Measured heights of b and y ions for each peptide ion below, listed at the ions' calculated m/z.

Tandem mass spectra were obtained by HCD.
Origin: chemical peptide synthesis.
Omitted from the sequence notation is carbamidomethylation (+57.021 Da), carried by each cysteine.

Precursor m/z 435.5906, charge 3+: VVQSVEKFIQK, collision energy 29
603.348 : 999 (y10²⁺),
553.814 : 883 (y9²⁺),
978.562 : 674 (y8),
489.785 : 441 (y8²⁺),
199.144 : 418 (b2),
792.461 : 372 (y6),
147.113 : 325 (y1),
663.419 : 256 (y5),
891.530 : 256 (y7),
535.324 : 232 (y4),
275.171 : 209 (y2),
388.255 : 116 (y3),
446.269 : 93 (y7²⁺),
332.213 : 46 (y5²⁺),
396.734 : 46 (y6²⁺),
327.203 : 23 (b3),
414.235 : 23 (b4),
917.509 : 23 (b8),
1106.620 : 23 (y9)

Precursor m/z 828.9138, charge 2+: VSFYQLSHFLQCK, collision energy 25
919.445 : 999 (y7),
735.864 : 989 (y11²⁺),
307.143 : 879 (y2),
779.380 : 749 (y12²⁺),
1032.530 : 669 (y8),
662.329 : 639 (y10²⁺),
832.413 : 509 (y6),
1350.684 : 430 (b11),
695.354 : 400 (y5),
1160.588 : 380 (y9),
1222.625 : 380 (b10),
435.202 : 370 (y3),
548.286 : 310 (y4),
1109.542 : 240 (b9),
1323.651 : 230 (y10),
334.176 : 210 (b3),
625.298 : 180 (b5),
738.382 : 170 (b6),
962.473 : 170 (b8),
580.798 : 160 (y9²⁺),
147.113 : 150 (y1),
497.239 : 140 (b4),
1510.715 : 110 (b12),
187.108 : 80 (b2),
675.846 : 70 (b11²⁺),
755.861 : 70 (b12²⁺),
825.414 : 70 (b7),
1470.720 : 50 (y11),
516.768 : 20 (y8²⁺),
460.226 : 10 (y7²⁺),
611.816 : 10 (b10²⁺),
1557.752 : 10 (y12)

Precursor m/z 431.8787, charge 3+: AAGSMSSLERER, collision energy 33
576.277 : 999 (y10²⁺),
611.796 : 360 (y11²⁺),
143.081 : 200 (b2),
438.730 : 180 (y7²⁺),
547.767 : 180 (y9²⁺),
175.119 : 130 (y1),
504.251 : 130 (y8²⁺),
200.103 : 30 (b3),
304.162 : 30 (y2),
395.214 : 30 (y6²⁺),
460.263 : 30 (y3),
876.453 : 30 (y7),
230.635 : 20 (y3²⁺),
990.467 : 20 (b10),
495.737 : 10 (b10²⁺),
589.305 : 10 (y4),
789.421 : 10 (y6)

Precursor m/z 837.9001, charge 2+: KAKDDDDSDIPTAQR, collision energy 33
572.315 : 999 (y5),
685.399 : 746 (y6),
738.334 : 549 (y13²⁺),
887.458 : 436 (y8),
1347.566 : 338 (y12),
1232.539 : 253 (y11),
773.853 : 239 (y14²⁺),
175.119 : 225 (y1),
1002.485 : 211 (y9),
1103.485 : 183 (b10),
1117.512 : 183 (y10),
990.401 : 169 (b9),
200.139 : 155 (b2),
328.234 : 141 (b3),
558.288 : 141 (b5),
673.315 : 127 (b6),
800.426 : 127 (y7),
788.342 : 113 (b7),
443.261 : 98 (b4),
374.215 : 84 (y3),
475.262 : 84 (y4),
303.178 : 56 (y2)

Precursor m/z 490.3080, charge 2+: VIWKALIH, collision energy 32
156.077 : 999 (y1),
767.456 : 859 (y6),
581.377 : 529 (y5),
453.282 : 519 (y4),
384.232 : 470 (y6²⁺),
440.774 : 290 (y7²⁺),
269.161 : 250 (y2),
213.160 : 220 (b2),
382.245 : 140 (y3),
711.455 : 120 (b6),
598.371 : 100 (b5),
880.540 : 70 (y7),
824.539 : 50 (b7),
399.239 : 40 (b3),
291.192 : 20 (y5²⁺)

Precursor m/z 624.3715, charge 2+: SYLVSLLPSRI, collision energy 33
251.103 : 999 (b2),
785.488 : 789 (y7),
472.288 : 759 (y4),
364.187 : 619 (b3),
884.556 : 370 (y8),
585.372 : 360 (y5),
698.456 : 180 (y6),
997.640 : 120 (y9),
463.255 : 50 (b4),
375.235 : 20 (y3),
550.287 : 20 (b5),
663.371 : 10 (b6)

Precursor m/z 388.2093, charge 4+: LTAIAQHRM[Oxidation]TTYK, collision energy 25
576.285 : 999 (y9²⁺),
632.827 : 839 (y10²⁺),
445.899 : 310 (y11³⁺),
479.582 : 280 (y12³⁺),
422.220 : 210 (y10³⁺),
668.346 : 210 (y11²⁺),
476.737 : 110 (y7²⁺),
540.766 : 110 (y8²⁺),
215.139 : 80 (b2),
147.113 : 60 (y1),
310.176 : 40 (y2),
384.526 : 40 (y9³⁺),
408.208 : 30 (y6²⁺),
286.176 : 20 (b3),
952.467 : 10 (y7)

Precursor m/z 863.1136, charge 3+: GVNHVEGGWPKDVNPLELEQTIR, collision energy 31
1098.615 : 999 (y9),
936.432 : 410 (b9),
1212.658 : 303 (y10),
638.807 : 285 (b12²⁺),
826.454 : 268 (y14²⁺),
888.479 : 268 (y7),
507.267 : 232 (b5),
759.436 : 214 (y6),
688.341 : 196 (b13²⁺),
1311.727 : 178 (y11),
408.199 : 161 (b4),
750.353 : 161 (b8),
1041.037 : 161 (y18²⁺),
549.811 : 143 (y9²⁺),
646.352 : 143 (y5),
976.515 : 143 (y17²⁺),
636.310 : 125 (b6),
1090.571 : 125 (y19²⁺),
1426.754 : 125 (y12),
1001.563 : 89 (y8),
517.309 : 71 (y4),
745.363 : 71 (b14²⁺),
175.119 : 54 (y1),
693.331 : 54 (b7)

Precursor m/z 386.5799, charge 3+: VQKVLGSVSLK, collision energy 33
590.351 : 999 (y6),
147.113 : 836 (y1),
703.435 : 714 (y7),
347.229 : 652 (y3),
802.503 : 571 (y8),
260.197 : 387 (y2),
228.134 : 224 (b2),
533.329 : 224 (y5),
356.229 : 204 (b3),
455.298 : 204 (b4),
446.297 : 163 (y4),
712.435 : 41 (b7)